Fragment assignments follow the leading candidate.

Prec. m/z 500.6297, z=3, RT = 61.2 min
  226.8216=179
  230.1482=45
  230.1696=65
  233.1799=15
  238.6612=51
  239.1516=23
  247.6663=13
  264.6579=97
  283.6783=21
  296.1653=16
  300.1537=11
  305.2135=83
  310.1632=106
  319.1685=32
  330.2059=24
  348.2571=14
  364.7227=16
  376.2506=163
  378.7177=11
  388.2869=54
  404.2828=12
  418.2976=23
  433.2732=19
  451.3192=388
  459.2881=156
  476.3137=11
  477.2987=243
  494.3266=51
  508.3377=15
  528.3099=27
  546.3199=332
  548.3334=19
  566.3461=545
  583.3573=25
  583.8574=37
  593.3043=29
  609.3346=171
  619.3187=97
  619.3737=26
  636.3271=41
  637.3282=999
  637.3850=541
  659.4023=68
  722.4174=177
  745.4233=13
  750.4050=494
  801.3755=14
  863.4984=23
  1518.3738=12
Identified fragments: 451.3192: y1 | 566.3461: y2 | 283.6783: y2(2+) | 637.3850: y3 | 376.2506: b1 | 477.2987: b2 | 637.3282: b3 | 863.4984: b5 | 548.3334: y2-H2O | 619.3737: y3-H2O | 459.2881: b2-H2O | 619.3187: b3-H2O | 348.2571: a1 | 609.3346: a3 | 300.1537: int. LAD | 305.2135: whole tag
Peptide matches: {"[TMTpro]-ATC[Carbamidomethyl]ILADK[TMTpro]": "possible, 50%", "[TMTpro]-ATC[Carbamidomethyl]LLADK[TMTpro]": "possible, 50%"}
Observed mass: 1498.867 Da

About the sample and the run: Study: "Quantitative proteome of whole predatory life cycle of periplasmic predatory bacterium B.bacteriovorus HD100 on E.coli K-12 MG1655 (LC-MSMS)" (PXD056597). The sample is from Bdellovibrio bacteriovorus HD100. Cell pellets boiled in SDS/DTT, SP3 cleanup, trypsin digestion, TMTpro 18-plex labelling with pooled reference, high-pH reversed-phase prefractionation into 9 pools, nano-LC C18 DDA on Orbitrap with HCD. Experimental condition: strain: HD100 and K-12 MG1655; material: cell pellet; genotype: wild type; medium: Ca/HEPES buffer. Digestion protease: trypsin. MS used: Orbitrap Fusion Lumos.